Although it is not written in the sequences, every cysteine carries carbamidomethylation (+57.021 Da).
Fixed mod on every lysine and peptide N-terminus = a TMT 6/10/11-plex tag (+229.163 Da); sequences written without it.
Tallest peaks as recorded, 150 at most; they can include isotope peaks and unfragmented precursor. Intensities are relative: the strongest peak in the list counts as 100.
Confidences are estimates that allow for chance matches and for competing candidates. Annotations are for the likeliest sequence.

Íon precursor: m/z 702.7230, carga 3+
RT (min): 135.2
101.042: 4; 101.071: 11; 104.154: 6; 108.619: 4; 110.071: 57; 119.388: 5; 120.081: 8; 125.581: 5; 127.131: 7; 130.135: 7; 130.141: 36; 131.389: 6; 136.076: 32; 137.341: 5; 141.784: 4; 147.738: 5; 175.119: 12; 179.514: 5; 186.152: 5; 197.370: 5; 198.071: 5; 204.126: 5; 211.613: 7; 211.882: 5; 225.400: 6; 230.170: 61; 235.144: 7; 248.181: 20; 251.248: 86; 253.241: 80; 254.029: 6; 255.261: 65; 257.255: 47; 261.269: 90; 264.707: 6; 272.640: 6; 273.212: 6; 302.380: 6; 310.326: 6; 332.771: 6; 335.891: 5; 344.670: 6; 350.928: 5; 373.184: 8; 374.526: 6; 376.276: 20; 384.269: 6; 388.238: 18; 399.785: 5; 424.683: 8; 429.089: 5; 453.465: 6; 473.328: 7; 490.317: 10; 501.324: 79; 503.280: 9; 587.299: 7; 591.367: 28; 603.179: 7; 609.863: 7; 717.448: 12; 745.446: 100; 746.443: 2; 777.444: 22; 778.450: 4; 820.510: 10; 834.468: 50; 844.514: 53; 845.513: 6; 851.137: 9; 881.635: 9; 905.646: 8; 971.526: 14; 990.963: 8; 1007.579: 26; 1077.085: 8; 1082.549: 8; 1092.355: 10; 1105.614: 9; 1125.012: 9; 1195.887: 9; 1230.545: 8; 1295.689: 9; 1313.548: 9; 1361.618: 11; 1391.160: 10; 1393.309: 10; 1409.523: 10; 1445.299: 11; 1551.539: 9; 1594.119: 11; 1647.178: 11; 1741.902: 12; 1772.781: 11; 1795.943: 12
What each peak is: 376.28 = y1 +K | 490.32 = y2 +N | 591.37 = y3 +T | 777.44 = y4 +W | 834.47 = y5 +G | 971.53 = y6 +H | 388.24 = b2 +AS | 501.32 = b3 +L | 745.45 = b5 +PF | 844.51 = b6 +V | 1007.58 = b7 +Y | 1082.55 = y7-NH3 | 273.21 = a1 | 473.33 = a3 | 717.45 = a5 | 101.07 = immonium Q | 110.07 = immonium H | 120.08 = immonium F | 136.08 = immonium Y | 230.17 = tag ion | 127.13 = tag reporter | 130.14 = tag reporter | 130.14 = tag reporter | 746.44 = b5 isotope | 778.45 = y4 isotope | 845.51 = b6 isotope
Best match: ASLPFVYQHGWTNK, probability 99%
Precursor error: +0.4 ppm; Intensity explained: 45%; Cleavages seen: 11 of 13; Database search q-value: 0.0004; From protein: Ubiquinone biosynthesis protein (MGAL_10B028288, A0A8B6CAT7); Protein positions: 53-66; Residues the ladder does not order: A1-S2, P4-F5

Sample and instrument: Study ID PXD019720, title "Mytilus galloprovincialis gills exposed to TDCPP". This one is from Mytilus galloprovincialis. Digestion enzyme: trypsin. Acquired on LTQ Orbitrap Elite.